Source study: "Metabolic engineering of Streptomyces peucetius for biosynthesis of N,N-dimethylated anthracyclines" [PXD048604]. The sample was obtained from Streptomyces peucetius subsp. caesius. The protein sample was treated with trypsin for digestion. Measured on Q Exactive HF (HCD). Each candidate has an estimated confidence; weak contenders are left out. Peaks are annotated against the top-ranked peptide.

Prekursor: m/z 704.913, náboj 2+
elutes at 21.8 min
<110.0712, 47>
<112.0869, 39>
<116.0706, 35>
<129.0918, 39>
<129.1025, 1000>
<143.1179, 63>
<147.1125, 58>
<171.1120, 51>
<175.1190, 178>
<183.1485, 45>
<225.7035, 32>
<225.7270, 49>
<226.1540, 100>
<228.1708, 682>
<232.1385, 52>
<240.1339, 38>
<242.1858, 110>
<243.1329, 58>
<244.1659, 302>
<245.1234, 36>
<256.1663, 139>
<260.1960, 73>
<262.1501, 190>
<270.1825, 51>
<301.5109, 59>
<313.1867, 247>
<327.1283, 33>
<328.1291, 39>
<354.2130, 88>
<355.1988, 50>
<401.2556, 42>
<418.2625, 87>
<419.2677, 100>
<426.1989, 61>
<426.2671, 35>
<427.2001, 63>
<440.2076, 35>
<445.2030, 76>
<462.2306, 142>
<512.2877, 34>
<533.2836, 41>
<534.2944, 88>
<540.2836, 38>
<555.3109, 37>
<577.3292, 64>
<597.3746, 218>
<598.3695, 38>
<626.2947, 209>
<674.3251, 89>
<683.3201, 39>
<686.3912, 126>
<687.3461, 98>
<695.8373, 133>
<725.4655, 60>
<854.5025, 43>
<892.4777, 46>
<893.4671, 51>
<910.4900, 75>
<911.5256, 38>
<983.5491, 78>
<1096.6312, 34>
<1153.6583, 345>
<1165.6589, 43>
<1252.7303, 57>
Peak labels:
y1 +K: 147.1125
y2 +P: 244.1659
y5 +PKQ: 597.3746
y6 +K: 725.4655
y7 +E: 854.5025
y8 +E: 983.5491
y9 +L: 1096.6312
y10 +G: 1153.6583
y10 2+: 577.3292
y11 +V: 1252.7303
b2 +[Carbamidomethyl]-VV: 256.1663
b3 +G: 313.1867
b4 +L: 426.2671
b5 +E: 555.3109
b10: 1165.6589
y2-H2O: 226.1540
y3-H2O: 354.2130
y3-NH3: 355.1988
b8-NH3: 892.4777
a1: 129.1025
a2: 228.1708
internal-GL-CO: 143.1179
internal-GL: 171.1120
internal-LE: 243.1329
internal-VGL: 270.1825
Match: [Carbamidomethyl]-VVGLEEKPKQPK - 85%
Modified residues: carbamidomethylation on the N-terminus
Calculated mass: 1407.8086 Da
Matched intensity: 59%
Cleavages seen: 9 of 11
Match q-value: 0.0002
Protein's organism: Streptomyces peucetius